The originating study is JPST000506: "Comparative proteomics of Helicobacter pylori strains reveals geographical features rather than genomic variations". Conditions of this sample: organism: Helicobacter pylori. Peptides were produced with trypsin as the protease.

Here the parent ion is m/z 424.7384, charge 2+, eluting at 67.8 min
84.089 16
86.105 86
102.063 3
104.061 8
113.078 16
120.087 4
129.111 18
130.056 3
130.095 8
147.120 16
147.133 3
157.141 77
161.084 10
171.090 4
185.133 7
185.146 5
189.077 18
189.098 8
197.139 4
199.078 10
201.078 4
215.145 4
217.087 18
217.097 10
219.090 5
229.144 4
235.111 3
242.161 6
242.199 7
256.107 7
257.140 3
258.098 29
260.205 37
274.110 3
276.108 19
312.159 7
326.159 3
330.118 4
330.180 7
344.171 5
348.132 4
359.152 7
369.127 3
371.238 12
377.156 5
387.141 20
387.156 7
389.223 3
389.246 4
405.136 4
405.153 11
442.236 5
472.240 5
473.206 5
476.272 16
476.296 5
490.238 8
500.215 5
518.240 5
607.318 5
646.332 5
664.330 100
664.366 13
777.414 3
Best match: AIGMSELK, almost certain
Modified residues: none | Calculated mass: 847.4473 Da | Error: +17.5 ppm | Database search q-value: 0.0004 | Taxon: Helicobacter pylori | Residues the ladder does not order: E6-K8
Peaks accounted for: 664.330: y6; 476.272: y4; 607.318: y5; 646.332: y6-H2O; 389.246: y3; 777.414: y7